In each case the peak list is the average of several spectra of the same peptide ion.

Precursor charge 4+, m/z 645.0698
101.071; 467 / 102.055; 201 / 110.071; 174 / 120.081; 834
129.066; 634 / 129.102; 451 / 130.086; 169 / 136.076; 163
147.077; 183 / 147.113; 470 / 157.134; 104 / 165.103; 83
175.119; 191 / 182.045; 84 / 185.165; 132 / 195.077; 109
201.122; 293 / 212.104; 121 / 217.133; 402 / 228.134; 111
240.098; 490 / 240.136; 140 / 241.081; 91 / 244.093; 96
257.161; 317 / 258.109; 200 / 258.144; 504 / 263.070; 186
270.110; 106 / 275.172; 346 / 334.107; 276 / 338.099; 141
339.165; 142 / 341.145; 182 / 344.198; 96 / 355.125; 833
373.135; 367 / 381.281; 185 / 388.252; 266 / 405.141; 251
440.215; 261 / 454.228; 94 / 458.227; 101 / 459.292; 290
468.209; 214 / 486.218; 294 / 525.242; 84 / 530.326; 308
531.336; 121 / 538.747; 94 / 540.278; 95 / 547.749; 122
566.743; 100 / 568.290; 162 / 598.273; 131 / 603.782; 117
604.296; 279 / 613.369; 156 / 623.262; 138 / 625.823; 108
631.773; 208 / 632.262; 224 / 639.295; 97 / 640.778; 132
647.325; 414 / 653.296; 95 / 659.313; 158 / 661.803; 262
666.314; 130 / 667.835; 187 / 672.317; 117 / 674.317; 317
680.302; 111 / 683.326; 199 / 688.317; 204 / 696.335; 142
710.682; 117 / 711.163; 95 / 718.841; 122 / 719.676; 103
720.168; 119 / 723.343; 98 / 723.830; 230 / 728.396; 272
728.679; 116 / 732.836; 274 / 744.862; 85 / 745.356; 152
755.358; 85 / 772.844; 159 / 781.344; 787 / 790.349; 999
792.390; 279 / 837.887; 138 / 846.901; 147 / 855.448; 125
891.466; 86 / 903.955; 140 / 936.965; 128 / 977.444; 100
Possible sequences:
#1 EQDLMQPFVEGLADIVDM(ox)AAIQK (prob. 99%)
Modified residues: oxidation on M18
Elemental formula: C112H181N27O38S2
Calculated monoisotopic mass: 2576.2502 Da
Explained intensity: 40%
Backbone bonds with an ion: 10 of 22
Order not shown by the fragments: E1-Q2, M5-I15, D17-M18
Identified fragments: 147.11 y1 +K; 275.17 y2 +Q; 388.25 y3 +I; 459.29 y4 +A; 530.33 y5 +A; 792.39 y7 +DM(ox); 891.47 y8 +V; 258.11 b2 +EQ; 373.14 b3 +D; 486.22 b4 +L; 129.10 y1-H2O; 130.09 y1-NH3; 258.14 y2-NH3; 257.16 y5-NH3++; 613.37 y6-CH4SO; 728.40 y7-CH4SO; 240.10 b2-H2O; 241.08 b2-NH3; 355.13 b3-H2O; 468.21 b4-H2O; 102.06 a1; 458.23 a4; 334.11 int(DM(ox)A); 344.20 int(PFV); 405.14 int(DM(ox)AA); 101.07 Q immonium; 120.08 F immonium; 531.34 y5 iso1

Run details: Sample origin: Escherichia coli. Fragmentation = HCD.